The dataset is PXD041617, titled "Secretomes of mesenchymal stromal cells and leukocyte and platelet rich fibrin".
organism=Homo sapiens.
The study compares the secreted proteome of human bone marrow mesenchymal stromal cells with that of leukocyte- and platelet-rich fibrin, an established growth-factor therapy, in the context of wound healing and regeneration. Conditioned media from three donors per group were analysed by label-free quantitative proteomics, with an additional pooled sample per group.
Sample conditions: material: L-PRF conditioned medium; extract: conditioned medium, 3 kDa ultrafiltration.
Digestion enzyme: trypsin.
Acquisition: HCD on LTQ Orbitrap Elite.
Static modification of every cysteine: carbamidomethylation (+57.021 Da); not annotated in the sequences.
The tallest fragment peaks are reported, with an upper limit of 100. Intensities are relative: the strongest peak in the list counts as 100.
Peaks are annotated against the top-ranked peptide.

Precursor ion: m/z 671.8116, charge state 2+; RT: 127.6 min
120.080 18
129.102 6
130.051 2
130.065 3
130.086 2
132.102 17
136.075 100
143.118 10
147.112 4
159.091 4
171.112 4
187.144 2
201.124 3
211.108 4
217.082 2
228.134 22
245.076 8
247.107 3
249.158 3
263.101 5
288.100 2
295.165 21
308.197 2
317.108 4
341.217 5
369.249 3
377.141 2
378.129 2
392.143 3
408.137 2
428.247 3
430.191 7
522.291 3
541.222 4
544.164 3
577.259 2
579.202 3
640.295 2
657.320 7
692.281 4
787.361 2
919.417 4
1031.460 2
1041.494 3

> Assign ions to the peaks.
132.102: y1, 295.165: y2, 228.134: b2, 341.217: b3, 428.247: b4, 657.320: b6, 919.417: b8, 211.108: b2-NH3, 640.295: b6-NH3, 787.361: b7-NH3, 201.124: LS internal, 217.082: DE-CO internal, 245.076: DE internal, 263.101: DF internal, 317.108: SND internal, 378.129: DFD internal, 392.143: FDE internal, 408.137: DEY internal, 430.191: LSND internal, 120.080: imm F, 136.075: imm Y

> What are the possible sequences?
VQLSNDFDEYI
Match confidence: 99%

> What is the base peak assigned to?
What appears at m/z 136.075 is imm Y, namely the immonium ion of tyrosine.